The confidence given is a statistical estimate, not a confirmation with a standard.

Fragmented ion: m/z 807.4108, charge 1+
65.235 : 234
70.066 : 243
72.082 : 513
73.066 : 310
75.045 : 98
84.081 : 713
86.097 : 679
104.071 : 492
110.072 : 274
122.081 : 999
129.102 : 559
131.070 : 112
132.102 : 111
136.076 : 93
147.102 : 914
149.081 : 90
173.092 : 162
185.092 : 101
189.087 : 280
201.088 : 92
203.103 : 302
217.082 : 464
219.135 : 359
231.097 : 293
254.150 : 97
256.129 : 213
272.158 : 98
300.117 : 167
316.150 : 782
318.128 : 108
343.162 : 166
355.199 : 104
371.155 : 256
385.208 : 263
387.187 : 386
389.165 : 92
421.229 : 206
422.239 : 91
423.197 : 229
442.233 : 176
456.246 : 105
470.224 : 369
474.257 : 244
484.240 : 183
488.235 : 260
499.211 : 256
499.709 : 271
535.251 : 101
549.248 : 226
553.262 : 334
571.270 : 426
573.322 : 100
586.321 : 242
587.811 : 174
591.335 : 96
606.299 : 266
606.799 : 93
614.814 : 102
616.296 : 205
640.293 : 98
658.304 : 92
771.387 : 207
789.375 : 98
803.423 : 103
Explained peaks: 132.102 y1 +L, 219.135 y2 +S, 421.229 y4 +TT, 591.335 y6 +VA, 217.082 b2 +SE, 316.150 b3 +V, 387.187 b4 +A, 488.235 b5 +T, 474.257 y5-H2O, 573.322 y6-H2O, 470.224 b5-H2O, 571.270 b6-H2O, 658.304 b7-H2O, 189.087 a2, 254.150 internal VAT-H2O, 272.158 internal VAT, 72.082 Imm-V, 86.097 Imm-L/I
Likeliest peptide: SEVATTSL
Match probability: 0.99
Modified residues: none; Chemical formula: C33H58N8O15; Calculated mass: 806.4022 Da; Precursor error: +1.7 ppm; Bond coverage: 6 of 7; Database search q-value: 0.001; Organism: Homo sapiens; Order not fixed by the main ion series: S1-E2

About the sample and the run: The sample was taken from Homo sapiens. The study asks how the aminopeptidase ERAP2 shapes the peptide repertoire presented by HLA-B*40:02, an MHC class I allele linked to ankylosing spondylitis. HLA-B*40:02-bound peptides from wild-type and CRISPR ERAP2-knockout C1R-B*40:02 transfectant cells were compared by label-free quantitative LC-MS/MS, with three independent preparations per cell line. Sample conditions: strain: HMy2.C1R transfected with HLA-B*40:02; material: B lymphoblastoid cells; extract: HLA class I-bound peptides (W6/32 immunoaffinity, acid elution). These peptides were analyzed without prior protease digestion. Recorded with HCD fragmentation (instrument: Q Exactive).